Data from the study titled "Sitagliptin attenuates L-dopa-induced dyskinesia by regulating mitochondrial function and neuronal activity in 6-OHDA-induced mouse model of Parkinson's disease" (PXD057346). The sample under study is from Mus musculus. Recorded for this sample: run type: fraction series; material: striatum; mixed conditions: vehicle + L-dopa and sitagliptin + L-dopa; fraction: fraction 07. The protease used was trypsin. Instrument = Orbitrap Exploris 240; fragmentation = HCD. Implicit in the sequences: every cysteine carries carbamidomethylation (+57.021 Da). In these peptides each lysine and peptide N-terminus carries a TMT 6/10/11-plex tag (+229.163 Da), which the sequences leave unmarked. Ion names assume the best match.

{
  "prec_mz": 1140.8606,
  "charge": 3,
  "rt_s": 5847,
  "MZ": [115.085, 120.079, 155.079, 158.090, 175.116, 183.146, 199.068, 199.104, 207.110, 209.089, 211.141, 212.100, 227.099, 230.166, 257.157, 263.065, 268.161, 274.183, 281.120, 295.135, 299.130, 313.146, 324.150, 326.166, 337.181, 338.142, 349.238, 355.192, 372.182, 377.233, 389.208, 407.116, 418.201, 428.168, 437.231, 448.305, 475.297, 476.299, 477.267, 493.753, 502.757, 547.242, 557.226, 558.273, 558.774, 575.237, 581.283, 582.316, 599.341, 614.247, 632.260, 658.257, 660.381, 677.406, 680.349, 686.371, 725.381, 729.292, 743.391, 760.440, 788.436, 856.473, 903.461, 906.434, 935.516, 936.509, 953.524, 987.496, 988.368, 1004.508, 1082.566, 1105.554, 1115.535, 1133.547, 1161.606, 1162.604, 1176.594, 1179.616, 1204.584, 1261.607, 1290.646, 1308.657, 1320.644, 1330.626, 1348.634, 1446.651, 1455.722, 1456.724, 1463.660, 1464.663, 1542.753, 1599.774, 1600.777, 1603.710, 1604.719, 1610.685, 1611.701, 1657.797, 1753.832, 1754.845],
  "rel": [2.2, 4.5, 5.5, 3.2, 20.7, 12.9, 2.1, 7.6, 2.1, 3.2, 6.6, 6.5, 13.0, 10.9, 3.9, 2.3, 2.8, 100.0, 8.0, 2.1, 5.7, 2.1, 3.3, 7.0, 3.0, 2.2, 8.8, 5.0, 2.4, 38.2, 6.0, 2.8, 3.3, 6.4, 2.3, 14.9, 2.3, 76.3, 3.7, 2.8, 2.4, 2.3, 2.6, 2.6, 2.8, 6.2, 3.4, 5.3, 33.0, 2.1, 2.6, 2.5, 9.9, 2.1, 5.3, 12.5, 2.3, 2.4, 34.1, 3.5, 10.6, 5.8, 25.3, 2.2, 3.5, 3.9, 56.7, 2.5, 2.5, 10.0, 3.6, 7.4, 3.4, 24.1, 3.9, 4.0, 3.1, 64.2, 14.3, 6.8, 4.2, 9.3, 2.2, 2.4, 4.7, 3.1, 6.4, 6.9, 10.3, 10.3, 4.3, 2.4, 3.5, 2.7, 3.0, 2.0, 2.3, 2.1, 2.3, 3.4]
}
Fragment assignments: 120.079 = imm F; 155.079 = GP internal; 158.090 = y1-NH3; 175.116 = y1; 183.146 = PL-CO internal; 199.104 = EP-CO internal; 209.089 = EP-H2O internal; 211.141 = PL internal; 212.100 = GPG internal; 227.099 = EP internal; 230.166 = whole tag; 257.157 = y2-NH3; 263.065 = DM[+15.9949] internal; 268.161 = PLG internal; 274.183 = y2; 295.135 = PSQ-H2O internal; 299.130 = PGGS internal; 313.146 = PSQ internal; 324.150 = PEP internal; 326.166 = PLD internal; 349.238 = a1; 355.192 = PLGS internal; 372.182 = y3-NH3; 377.233 = b1; 389.208 = y3; 407.116 = GSDM[+15.9949] internal; 428.168 = PSQD internal; 437.231 = PEPL internal; 448.305 = a2; 476.299 = b2; 477.267 = y9(2+); 575.237 = PGGSFE internal; 581.283 = PEPLGS internal; 582.316 = y5-NH3; 599.341 = y5; 658.257 = PSQDTE internal; 660.381 = b4; 686.371 = y6; 725.381 = y7-H2O; 743.391 = y7; 760.440 = a5; 788.436 = b5; 856.473 = y8; 903.461 = b6; 935.516 = y9-H2O; 953.524 = y9; 1004.508 = b7; 1082.566 = y10; 1105.554 = a8; 1115.535 = b8-H2O; 1133.547 = b8; 1161.606 = y11-H2O; 1162.604 = y11-H2O iso1; 1176.594 = a9; 1179.616 = y11; 1204.584 = b9; 1261.607 = b10; 1290.646 = y12-H2O; 1308.657 = y12; 1320.644 = a11; 1330.626 = b11-H2O; 1348.634 = b11; 1455.722 = y13; 1456.724 = y13 iso1; 1463.660 = b12; 1464.663 = b12 iso1; 1542.753 = y14; 1599.774 = y15; 1600.777 = y15 iso1; 1603.710 = b14-CH4SO; 1604.719 = b14-CH4SO iso1; 1610.685 = b13; 1611.701 = b13 iso1; 1753.832 = y17; 1754.845 = y17 iso1
Proposed peptide: FVPSQDTEAGSDM[+15.9949]GPGGSFEPEPLGSPLDVR (99%)
Elemental formula: C145[13C]4H227N36[15N]O53S
Precursor mass error: -12.6 ppm
Explained intensity: 92%
Backbone bonds with an ion: 27 of 30
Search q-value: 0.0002
Order not fixed by the main ion series: P3-S4, P15-G16, P27-L28